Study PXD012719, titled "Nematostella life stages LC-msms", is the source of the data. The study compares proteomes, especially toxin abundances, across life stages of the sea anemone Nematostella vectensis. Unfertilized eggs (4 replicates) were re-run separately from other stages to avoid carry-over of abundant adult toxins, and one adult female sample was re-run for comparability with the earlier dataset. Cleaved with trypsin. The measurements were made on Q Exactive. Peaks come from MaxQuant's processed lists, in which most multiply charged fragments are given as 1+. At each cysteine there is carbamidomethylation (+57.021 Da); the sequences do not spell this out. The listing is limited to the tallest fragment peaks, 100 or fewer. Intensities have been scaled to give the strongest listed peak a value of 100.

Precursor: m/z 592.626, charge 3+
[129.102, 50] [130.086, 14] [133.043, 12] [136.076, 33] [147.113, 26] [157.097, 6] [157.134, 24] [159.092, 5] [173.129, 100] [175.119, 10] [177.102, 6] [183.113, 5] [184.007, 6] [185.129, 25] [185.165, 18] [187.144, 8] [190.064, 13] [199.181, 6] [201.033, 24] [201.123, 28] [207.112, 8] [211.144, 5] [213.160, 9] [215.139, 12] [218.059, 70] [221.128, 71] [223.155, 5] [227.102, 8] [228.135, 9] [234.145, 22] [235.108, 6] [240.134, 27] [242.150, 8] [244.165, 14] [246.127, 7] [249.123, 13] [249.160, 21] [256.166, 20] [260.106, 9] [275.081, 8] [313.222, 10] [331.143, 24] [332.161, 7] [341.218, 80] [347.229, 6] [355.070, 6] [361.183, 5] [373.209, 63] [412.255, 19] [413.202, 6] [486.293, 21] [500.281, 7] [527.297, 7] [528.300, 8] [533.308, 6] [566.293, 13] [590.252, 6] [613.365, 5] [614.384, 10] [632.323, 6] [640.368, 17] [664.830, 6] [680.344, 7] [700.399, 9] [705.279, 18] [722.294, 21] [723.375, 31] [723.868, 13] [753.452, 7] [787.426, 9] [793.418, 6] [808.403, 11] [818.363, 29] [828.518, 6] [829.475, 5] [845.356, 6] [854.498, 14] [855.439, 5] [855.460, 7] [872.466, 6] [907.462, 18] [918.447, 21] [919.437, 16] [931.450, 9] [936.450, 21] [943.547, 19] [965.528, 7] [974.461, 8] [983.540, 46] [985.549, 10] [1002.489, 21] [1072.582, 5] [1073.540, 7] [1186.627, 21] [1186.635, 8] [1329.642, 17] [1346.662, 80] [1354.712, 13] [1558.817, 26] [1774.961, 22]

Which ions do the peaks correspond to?
147.113 is y1+ | 373.209 is y3+ | 486.293 is y4+ | 614.384 is y5+ | 828.518 is y7+ | 943.547 is y8+ | 1072.582 is y9+ | 1186.635 is y10+ | 1346.662 is y11+ | 723.375 is y12++ | 1558.817 is y13+ | 218.059 is b2+ | 331.143 is b3+ | 129.102 is y1-H2O+ | 130.086 is y1-NH3+ | 1329.642 is y11-NH3+ | 664.830 is y11-H2O++ | 190.064 is a2+ | 133.043 is imm C(cam)

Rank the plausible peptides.
GCLVCNEDTIKLPEK, probability 99%

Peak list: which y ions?
y1, y3, y4, y5, y7, y8, y9, y10, y11, y12 and y13.

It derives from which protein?
Fe2OG dioxygenase domain-containing protein (NEMVEDRAFT_v1g234891, A7S477), residues 275 to 289.

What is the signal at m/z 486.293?
The annotation at m/z 486.293 is y4+, which stands for the last 4 residues (LPEK), charge 1+.

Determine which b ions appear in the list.
b2 and b3.